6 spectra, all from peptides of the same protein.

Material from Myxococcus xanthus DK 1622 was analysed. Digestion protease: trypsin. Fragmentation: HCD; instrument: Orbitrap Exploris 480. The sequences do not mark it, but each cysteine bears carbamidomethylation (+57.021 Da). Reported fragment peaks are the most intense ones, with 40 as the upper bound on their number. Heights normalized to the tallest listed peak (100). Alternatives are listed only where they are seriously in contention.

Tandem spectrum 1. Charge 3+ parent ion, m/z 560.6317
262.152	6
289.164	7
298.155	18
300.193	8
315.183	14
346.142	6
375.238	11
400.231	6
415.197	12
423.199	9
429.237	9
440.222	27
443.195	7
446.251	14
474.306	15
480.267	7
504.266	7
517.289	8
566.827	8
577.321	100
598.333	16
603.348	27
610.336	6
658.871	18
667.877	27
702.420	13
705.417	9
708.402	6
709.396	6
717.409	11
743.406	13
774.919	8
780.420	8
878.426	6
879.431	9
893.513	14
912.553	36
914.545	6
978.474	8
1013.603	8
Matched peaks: 262.152 = y2 +SR, 375.238 = y3 +I, 474.306 = y4 +V, 603.348 = y5 +E, 702.420 = y6 +V, 912.553 = y8 +PL, 1013.603 = y9 +T, 667.877 = y12 2+ +PSH, 717.409 = y13 2+ +V, 774.919 = y14 2+ +D, 346.142 = b3 +MDV, 443.195 = b4 +P, 978.474 = b9, 566.827 = y10-H2O 2+, 610.336 = y11-H2O 2+, 658.871 = y12-H2O 2+, 708.402 = y13-H2O 2+, 300.193 = internal VIS, 423.199 = internal PSHT, 429.237 = internal EVIS
Top hit: MDVPSHTPLVEVISR (99%)

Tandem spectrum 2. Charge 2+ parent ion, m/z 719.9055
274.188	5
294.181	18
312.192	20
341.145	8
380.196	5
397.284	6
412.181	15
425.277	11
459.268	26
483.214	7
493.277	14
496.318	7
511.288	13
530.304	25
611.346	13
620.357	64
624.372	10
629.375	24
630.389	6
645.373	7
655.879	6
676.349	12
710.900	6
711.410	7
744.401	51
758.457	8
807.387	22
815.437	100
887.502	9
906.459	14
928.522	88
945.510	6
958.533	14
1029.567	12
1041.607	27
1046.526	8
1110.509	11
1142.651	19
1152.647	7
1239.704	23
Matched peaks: 274.188 = y2 +VR, 459.268 = y4 +GQ, 530.304 = y5 +A, 629.375 = y6 +V, 744.401 = y7 +D, 815.437 = y8 +A, 928.522 = y9 +L, 1041.607 = y10 +L, 1142.651 = y11 +T, 1239.704 = y12 +P, 620.357 = y12 2+, 655.879 = y13 2+ +A, 511.288 = b6, 624.372 = b7 +L, 611.346 = y12-H2O 2+, 380.196 = b5-H2O, 493.277 = b6-H2O, 710.900 = prec-H2O 2+, 294.181 = internal PTL-H2O, 312.192 = internal PTL, 425.277 = internal PTLL
Top hit: GAAPTLLADVAGQVR (99%)
Probable co-eluting peptide: GSDAGM[+15.9949]VMAELMGR, 2+, precursor 720.82. Ions: 676.349 = y6, 807.387 = y7, 906.459 = y8, 1110.509 = y10

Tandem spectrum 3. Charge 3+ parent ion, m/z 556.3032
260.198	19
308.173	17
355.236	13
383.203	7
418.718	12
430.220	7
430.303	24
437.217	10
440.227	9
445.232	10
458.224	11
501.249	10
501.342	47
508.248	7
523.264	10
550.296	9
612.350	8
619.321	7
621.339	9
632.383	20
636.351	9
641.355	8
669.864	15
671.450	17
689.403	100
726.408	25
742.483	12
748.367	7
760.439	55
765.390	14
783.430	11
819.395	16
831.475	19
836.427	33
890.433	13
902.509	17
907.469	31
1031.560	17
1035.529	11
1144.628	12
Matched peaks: 260.198 = y2 +IK, 430.303 = y4 +GL, 501.342 = y5 +A, 632.383 = y6 +M, 689.403 = y7 +G, 760.439 = y8 +A, 831.475 = y9 +A, 902.509 = y10 +A, 1031.560 = y11 +E, 641.355 = y13 2+ +HL, 669.864 = y14 2+ +G, 726.408 = y15 2+ +I, 783.430 = y16 2+ +N, 523.264 = b5, 636.351 = b6 +L, 765.390 = b7 +E, 383.203 = b7 2+, 836.427 = b8 +A, 418.718 = b8 2+, 907.469 = b9 +A, 1035.529 = b11 +AG, 619.321 = b6-NH3, 748.367 = b7-NH3, 819.395 = b8-NH3, 890.433 = b9-NH3, 445.232 = b9-H2O 2+, 550.296 = prec-H2O 3+, 308.173 = internal IGH, 355.236 = internal AGLI, 437.217 = internal GHLE
Top hit: TNIGHLEAAAGMAGLIK (99%)

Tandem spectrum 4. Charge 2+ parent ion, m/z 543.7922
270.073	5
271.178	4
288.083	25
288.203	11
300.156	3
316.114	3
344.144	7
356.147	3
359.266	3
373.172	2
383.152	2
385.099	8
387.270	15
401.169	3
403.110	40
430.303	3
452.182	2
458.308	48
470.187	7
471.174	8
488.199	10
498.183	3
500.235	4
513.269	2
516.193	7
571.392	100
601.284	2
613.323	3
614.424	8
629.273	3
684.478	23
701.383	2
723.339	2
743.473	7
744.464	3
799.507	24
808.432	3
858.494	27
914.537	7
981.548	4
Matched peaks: 288.203 = y2 +IR, 387.270 = y3 +V, 458.308 = y4 +A, 571.392 = y5 +L, 684.478 = y6 +I, 799.507 = y7 +D, 914.537 = y8 +D, 288.083 = b3 +DGD, 403.110 = b4 +D, 516.193 = b5 +I, 629.273 = b6 +L, 271.178 = y2-NH3, 270.073 = b3-H2O, 385.099 = b4-H2O, 498.183 = b5-H2O, 488.199 = a5, 601.284 = a6, 401.169 = internal GDDI
Top hit: DGDDILAVIR (99%)
Probable co-eluting peptide: DLDEALALVK, 2+, precursor 543.80. Ions: 344.144 = b3, 359.266 = y3, 430.303 = y4, 614.424 = y6, 858.494 = y8

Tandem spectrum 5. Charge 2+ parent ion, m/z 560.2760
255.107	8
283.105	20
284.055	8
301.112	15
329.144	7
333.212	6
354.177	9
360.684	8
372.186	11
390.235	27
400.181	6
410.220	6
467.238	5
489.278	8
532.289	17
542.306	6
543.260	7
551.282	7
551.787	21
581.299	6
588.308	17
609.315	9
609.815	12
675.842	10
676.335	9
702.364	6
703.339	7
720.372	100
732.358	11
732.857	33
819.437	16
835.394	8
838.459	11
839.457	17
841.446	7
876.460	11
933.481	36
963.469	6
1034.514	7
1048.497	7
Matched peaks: 333.212 = y3 +SVK, 390.235 = y4 +G, 720.372 = y7 +CGI, 360.684 = y7 2+, 819.437 = y8 +V, 410.220 = y8 2+, 876.460 = y9 +G, 933.481 = y10 +G, 467.238 = y10 2+, 1048.497 = y11 +D, 301.112 = b4, 400.181 = b5 +V, 702.364 = y7-H2O, 703.339 = y7-NH3, 283.105 = b4-H2O, 372.186 = a5, 551.282 = prec-H2O 2+, 329.144 = internal DGGV
Top hit: ADGGVCGIGSVK (99%)

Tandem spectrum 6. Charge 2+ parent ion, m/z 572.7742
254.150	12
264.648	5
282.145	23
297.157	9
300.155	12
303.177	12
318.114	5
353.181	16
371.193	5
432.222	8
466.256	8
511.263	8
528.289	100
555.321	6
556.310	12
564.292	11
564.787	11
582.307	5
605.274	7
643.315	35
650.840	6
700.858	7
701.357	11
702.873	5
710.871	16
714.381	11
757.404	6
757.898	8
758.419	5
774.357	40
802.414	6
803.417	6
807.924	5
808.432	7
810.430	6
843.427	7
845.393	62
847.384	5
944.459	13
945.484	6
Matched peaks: 303.177 = y2 +QR, 528.289 = y4 +PQ, 643.315 = y5 +D, 774.357 = y6 +M, 845.393 = y7 +A, 944.459 = y8 +V, 300.155 = b3 +EAV, 371.193 = b4 +A, 511.263 = y4-NH3, 282.145 = b3-H2O, 353.181 = b4-H2O, 318.114 = internal AMD
Top hit: EAVAMDPQQR (99%)

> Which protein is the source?
Polyketide synthase (MXAN_4527, Q1D3S8).